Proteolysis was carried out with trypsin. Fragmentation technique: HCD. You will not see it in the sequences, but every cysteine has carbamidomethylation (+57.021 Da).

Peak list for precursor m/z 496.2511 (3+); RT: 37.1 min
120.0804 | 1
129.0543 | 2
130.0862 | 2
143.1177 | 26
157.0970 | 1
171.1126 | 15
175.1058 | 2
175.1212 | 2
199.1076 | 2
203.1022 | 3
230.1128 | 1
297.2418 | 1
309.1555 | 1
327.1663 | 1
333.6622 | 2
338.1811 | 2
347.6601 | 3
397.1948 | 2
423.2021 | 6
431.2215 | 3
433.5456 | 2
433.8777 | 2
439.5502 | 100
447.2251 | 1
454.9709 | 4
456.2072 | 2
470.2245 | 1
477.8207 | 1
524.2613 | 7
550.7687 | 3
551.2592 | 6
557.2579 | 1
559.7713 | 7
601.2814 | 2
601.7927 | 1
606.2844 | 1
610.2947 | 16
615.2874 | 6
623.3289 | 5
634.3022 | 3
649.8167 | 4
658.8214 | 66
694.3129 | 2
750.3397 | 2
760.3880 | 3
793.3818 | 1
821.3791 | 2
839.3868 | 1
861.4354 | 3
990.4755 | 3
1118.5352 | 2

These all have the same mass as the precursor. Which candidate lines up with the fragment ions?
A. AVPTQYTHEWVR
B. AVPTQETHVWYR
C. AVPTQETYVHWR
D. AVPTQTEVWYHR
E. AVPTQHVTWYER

B; AVPTQETHVWYR. Matches among the b and y ions: 7 for A, 13 for B, 10 for C, 8 for D and 7 for E.

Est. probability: 0.99
Labelled peaks: 143.1177 is a2, 171.1126 is b2, 175.1212 is y1, 199.1076 is internal PT, 230.1128 is internal TQ, 309.1555 is internal PTQ-H2O, 327.1663 is internal PTQ, 338.1811 is y2, 431.2215 is y6^2, 439.5502 is y10^3, 456.2072 is internal PTQE, 524.2613 is y3, 550.7687 is y8-H2O^2, 551.2592 is y8-NH3^2, 557.2579 is internal PTQET, 559.7713 is y8^2, 610.2947 is y9^2, 623.3289 is y4, 649.8167 is y10-H2O^2, 658.8214 is y10^2, 694.3129 is internal PTQETH, 760.3880 is y5, 861.4354 is y6, 990.4755 is y7, 1118.5352 is y8